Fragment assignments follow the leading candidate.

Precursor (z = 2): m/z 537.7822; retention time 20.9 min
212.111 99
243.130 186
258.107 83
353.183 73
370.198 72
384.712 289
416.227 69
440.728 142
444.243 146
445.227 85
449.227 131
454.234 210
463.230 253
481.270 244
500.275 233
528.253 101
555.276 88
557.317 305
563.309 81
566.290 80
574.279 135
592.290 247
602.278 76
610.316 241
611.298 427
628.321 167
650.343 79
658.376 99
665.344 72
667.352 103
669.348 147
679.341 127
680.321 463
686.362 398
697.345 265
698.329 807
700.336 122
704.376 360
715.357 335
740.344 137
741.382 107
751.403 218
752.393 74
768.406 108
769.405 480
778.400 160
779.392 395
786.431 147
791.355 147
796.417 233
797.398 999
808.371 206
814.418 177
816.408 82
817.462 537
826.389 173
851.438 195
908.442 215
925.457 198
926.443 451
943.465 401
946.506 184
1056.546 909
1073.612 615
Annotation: 704.376 -> y6, 817.462 -> y7 +I, 946.506 -> y8 +E, 258.107 -> b2 +QE, 628.321 -> b5 +IKE, 715.357 -> b6 +S, 814.418 -> b7 +V, 943.465 -> b8 +E, 243.130 -> y2-H2O, 686.362 -> y6-H2O, 353.183 -> b3-H2O, 481.270 -> b4-H2O, 610.316 -> b5-H2O, 611.298 -> b5-NH3, 697.345 -> b6-H2O, 698.329 -> b6-NH3, 796.417 -> b7-H2O, 797.398 -> b7-NH3, 925.457 -> b8-H2O, 926.443 -> b8-NH3, 463.230 -> b8-H2O(2+), 786.431 -> a7, 444.243 -> internal KESV, 500.275 -> internal EIKE
Matches: {"QEIKESVEL": "99%"}
Modified residues: none
Calculated monoisotopic mass: 1073.5605 Da
Precursor mass error: -9.9 ppm
Share of listed intensity explained: 50%
Bonds covered: 7 of 8
Source protein: 26S proteasome regulatory subunit 4 (PSMC1, P62191)
Position in protein: 195-203
Protein's organism: Homo sapiens
Order not shown by the fragments: K4-E5

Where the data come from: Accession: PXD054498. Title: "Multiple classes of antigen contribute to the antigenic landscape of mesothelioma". The sample derives from Homo sapiens. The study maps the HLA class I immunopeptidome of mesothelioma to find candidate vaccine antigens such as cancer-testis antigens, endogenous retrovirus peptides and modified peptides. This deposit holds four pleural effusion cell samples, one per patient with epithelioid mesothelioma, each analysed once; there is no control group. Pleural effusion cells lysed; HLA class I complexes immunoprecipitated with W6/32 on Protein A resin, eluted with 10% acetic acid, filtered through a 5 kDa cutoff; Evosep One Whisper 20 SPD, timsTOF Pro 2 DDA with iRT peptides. Conditions of this sample: material: pleural effusion cells; clinical group: epithelioid malignant pleural mesothelioma; extract: HLA class I peptides (W6/32 immunoprecipitation). Proteolytic digestion was not part of the sample preparation. Spectra from Bruker Daltonics timsTOF series.